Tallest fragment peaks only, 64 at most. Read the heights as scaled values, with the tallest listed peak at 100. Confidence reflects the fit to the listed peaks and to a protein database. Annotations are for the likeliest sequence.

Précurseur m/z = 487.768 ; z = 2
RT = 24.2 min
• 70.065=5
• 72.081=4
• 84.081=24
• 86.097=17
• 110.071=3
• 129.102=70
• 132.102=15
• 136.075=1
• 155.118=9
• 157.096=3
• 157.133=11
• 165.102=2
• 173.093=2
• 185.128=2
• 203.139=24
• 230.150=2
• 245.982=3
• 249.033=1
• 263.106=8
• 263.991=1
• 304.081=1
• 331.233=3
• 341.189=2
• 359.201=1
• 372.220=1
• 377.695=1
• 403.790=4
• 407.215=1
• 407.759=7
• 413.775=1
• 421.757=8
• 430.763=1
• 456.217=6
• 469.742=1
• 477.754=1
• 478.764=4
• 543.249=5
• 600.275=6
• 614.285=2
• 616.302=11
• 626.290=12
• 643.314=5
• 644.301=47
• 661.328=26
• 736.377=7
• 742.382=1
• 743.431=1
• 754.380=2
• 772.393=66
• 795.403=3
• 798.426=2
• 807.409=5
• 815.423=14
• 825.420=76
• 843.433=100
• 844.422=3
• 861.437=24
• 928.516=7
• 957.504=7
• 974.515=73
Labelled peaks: 132.102: y1 | 203.139: y2 | 331.233: y3 | 341.189: b3 | 456.217: b4 | 543.249: b5 | 644.301: b6 | 772.393: b7 | 843.433: b8 | 185.128: y2-H2O | 626.290: b6-H2O | 754.380: b7-H2O | 377.695: b7-H2O++ | 825.420: b8-H2O | 157.096: a2 | 616.302: a6 | 478.764: parent-H2O++ | 230.150: internal TK | 70.065: P immonium | 84.081: K-NH3 immonium | 86.097: L/I immonium
Possible sequences: {"SPRDSTKAI": 0.99}
Calculated mass: 973.5193 Da
Cleavages seen: 6 of 8
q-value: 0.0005
Organism: Homo sapiens
Observed mass: 973.521 Da
Order taken from the database: S1-R3

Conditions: Origin (species): Homo sapiens. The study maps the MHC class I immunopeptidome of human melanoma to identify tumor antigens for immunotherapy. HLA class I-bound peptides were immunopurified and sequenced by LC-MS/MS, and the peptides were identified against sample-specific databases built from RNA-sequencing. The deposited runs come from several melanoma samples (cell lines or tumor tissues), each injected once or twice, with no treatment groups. Recorded for this sample: extract: MHC class I immunoprecipitated peptides. Digestion enzyme: none used. What were the spectra measured on? orbitrap.